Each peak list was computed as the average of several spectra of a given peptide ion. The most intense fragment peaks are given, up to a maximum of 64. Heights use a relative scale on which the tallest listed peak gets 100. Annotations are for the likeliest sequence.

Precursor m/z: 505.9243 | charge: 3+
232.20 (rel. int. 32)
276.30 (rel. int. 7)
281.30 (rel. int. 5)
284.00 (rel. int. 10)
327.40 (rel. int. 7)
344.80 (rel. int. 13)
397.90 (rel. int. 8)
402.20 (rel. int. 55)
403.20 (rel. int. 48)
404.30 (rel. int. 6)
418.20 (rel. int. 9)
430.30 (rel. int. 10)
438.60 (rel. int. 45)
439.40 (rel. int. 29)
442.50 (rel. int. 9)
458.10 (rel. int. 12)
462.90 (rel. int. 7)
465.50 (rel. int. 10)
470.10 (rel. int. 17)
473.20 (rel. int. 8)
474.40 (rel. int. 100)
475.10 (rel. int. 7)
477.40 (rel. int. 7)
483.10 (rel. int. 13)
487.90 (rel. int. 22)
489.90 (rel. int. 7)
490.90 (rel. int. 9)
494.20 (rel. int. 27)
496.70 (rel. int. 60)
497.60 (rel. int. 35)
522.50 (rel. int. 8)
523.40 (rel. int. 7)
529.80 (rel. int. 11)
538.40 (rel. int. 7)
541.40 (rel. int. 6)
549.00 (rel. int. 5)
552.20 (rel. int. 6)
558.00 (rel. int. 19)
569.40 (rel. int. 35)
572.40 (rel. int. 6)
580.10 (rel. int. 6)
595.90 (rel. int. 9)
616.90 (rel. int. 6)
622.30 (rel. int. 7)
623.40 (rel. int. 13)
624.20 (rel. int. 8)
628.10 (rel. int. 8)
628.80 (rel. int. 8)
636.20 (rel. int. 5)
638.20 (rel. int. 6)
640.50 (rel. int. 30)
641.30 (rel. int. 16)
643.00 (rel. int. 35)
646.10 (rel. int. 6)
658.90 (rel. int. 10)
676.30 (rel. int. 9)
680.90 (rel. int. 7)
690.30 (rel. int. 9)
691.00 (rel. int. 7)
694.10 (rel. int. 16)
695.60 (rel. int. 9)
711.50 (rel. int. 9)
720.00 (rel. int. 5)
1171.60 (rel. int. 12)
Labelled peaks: {"y2 +GR": 232.20, "y4 +GI": 402.20, "y5 +A": 473.20, "y7 +C[Carbamidomethyl]G": 690.30, "y9++ +AD": 438.60, "y10++ +A": 474.40, "b4": 470.10, "b5 +V": 569.40, "b6 +A": 640.50, "b7 +A": 711.50, "b9++ +DC[Carbamidomethyl]": 494.20, "b10++ +G": 522.50, "b11++ +A": 558.00, "b12 +G": 1171.60, "b13++ +I": 643.00, "y3-H2O": 327.40, "y10-H2O++": 465.50, "b6-NH3": 623.40, "b11-H2O++": 549.00, "a5": 541.40}
Call: IENLVAADC[Carbamidomethyl]GAGIGR
Probability correct: 0.99
Also possible: n/a
Mods: carbamidomethylation on C9; Elemental formula: C62H106N20O22S; Monoisotopic mass: 1514.7511 Da; Share of listed intensity explained: 48%; Protein: Alpha N-terminal protein methyltransferase 1 (tae1, O13748); Location: 55-69; Species: Schizosaccharomyces pombe; Stretches of unproven order: I1-L4, G14-R15

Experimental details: This sample is of Schizosaccharomyces pombe origin. The fragments were produced by CID. Fragment m/z values are accurate only to about 0.5.